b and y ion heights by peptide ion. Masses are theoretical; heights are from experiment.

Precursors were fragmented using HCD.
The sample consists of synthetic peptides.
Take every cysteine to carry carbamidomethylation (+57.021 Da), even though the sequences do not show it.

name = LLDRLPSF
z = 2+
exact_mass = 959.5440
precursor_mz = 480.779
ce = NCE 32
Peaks
x 166.086 rel 609 assignment y1;
x 227.175 rel 80 assignment b2;
x 249.655 rel 20 assignment b4²⁺;
x 253.118 rel 30 assignment y2;
x 350.171 rel 160 assignment y3;
x 498.303 rel 250 assignment b4;
x 611.388 rel 240 assignment b5;
x 619.356 rel 140 assignment y5;
x 734.383 rel 999 assignment y6;
x 795.472 rel 160 assignment b7;
x 847.467 rel 589 assignment y7

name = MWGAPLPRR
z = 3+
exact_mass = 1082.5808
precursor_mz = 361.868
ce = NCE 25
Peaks
x 175.119 rel 60 assignment y1;
x 214.640 rel 20 assignment y3²⁺;
x 318.127 rel 40 assignment b2;
x 319.708 rel 180 assignment y5²⁺;
x 355.227 rel 50 assignment y6²⁺;
x 383.738 rel 999 assignment y7²⁺;
x 428.273 rel 50 assignment y3;
x 476.777 rel 869 assignment y8²⁺;
x 638.410 rel 40 assignment y5;
x 766.468 rel 10 assignment y7

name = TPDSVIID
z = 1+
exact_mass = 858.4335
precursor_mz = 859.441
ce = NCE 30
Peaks
x 314.135 rel 253 assignment b3;
x 401.167 rel 609 assignment b4;
x 500.235 rel 999 assignment b5;
x 613.319 rel 609 assignment b6;
x 726.403 rel 149 assignment b7

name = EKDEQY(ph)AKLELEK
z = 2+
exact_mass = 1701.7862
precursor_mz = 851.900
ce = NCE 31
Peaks
x 147.113 rel 839 assignment y1;
x 258.145 rel 729 assignment b2;
x 276.155 rel 669 assignment y2;
x 373.172 rel 260 assignment b3;
x 389.239 rel 380 assignment y3;
x 518.282 rel 340 assignment y4;
x 631.366 rel 639 assignment y5;
x 723.332 rel 999 assignment y11²⁺;
x 759.461 rel 310 assignment y6;
x 778.848 rel 669 assignment b12²⁺;
x 787.379 rel 699 assignment y12²⁺;
x 830.498 rel 689 assignment y7;
x 1073.528 rel 629 assignment y8;
x 1201.586 rel 220 assignment y9;
x 1314.561 rel 270 assignment b10;
x 1445.656 rel 300 assignment y11

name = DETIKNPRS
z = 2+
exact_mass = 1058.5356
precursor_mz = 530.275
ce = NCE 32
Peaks
x 106.050 rel 18 assignment y1;
x 245.077 rel 410 assignment b2;
x 301.174 rel 107 assignment y5²⁺;
x 346.124 rel 410 assignment b3;
x 357.716 rel 89 assignment y6²⁺;
x 359.204 rel 268 assignment y3;
x 408.240 rel 392 assignment y7²⁺;
x 459.209 rel 18 assignment b4;
x 472.762 rel 161 assignment y8²⁺;
x 473.247 rel 606 assignment y4;
x 477.754 rel 89 assignment b8²⁺;
x 601.342 rel 999 assignment y5;
x 701.346 rel 54 assignment b6;
x 714.426 rel 392 assignment y6;
x 815.473 rel 339 assignment y7

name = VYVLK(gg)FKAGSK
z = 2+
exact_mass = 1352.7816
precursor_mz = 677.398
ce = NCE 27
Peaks
x 147.113 rel 110 assignment y1;
x 234.145 rel 60 assignment y2;
x 263.139 rel 859 assignment b2;
x 291.166 rel 150 assignment y3;
x 362.203 rel 669 assignment y4;
x 440.256 rel 90 assignment y7²⁺;
x 475.292 rel 60 assignment b4;
x 490.298 rel 160 assignment y5;
x 496.800 rel 360 assignment b7²⁺;
x 546.332 rel 999 assignment y9²⁺;
x 627.864 rel 430 assignment y10²⁺;
x 637.367 rel 539 assignment y6;
x 717.429 rel 190 assignment b5;
x 864.498 rel 70 assignment b6;
x 879.505 rel 649 assignment y7;
x 992.589 rel 999 assignment y8;
x 1063.630 rel 120 assignment b8;
x 1091.657 rel 709 assignment y9;
x 1120.651 rel 40 assignment b9;
x 1207.683 rel 80 assignment b10;
x 1254.720 rel 50 assignment y10

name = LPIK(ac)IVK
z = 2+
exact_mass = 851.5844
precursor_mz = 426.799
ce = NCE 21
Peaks
x 147.113 rel 40 assignment y1;
x 211.144 rel 60 assignment b2;
x 246.181 rel 10 assignment y2;
x 321.731 rel 30 assignment y5²⁺;
x 370.257 rel 999 assignment y6²⁺;
x 494.334 rel 20 assignment b4;
x 529.371 rel 50 assignment y4;
x 607.418 rel 20 assignment b5;
x 642.455 rel 170 assignment y5;
x 706.486 rel 40 assignment b6;
x 739.508 rel 300 assignment y6

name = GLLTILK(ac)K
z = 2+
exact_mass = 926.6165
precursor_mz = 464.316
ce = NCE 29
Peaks
x 147.113 rel 70 assignment y1;
x 171.113 rel 509 assignment b2;
x 272.197 rel 20 assignment y4²⁺;
x 284.197 rel 350 assignment b3;
x 317.218 rel 500 assignment y2;
x 379.263 rel 50 assignment y6²⁺;
x 385.245 rel 170 assignment b4;
x 430.302 rel 599 assignment y3;
x 498.329 rel 90 assignment b5;
x 543.386 rel 619 assignment y4;
x 611.413 rel 20 assignment b6;
x 644.434 rel 999 assignment y5;
x 757.518 rel 390 assignment y6

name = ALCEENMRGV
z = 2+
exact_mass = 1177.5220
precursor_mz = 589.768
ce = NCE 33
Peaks
x 118.086 rel 40 assignment y1;
x 185.128 rel 220 assignment b2;
x 331.209 rel 140 assignment y3;
x 345.159 rel 100 assignment b3;
x 462.249 rel 120 assignment y4;
x 497.708 rel 180 assignment y8²⁺;
x 576.292 rel 330 assignment y5;
x 705.335 rel 579 assignment y6;
x 834.377 rel 599 assignment y7;
x 994.408 rel 999 assignment y8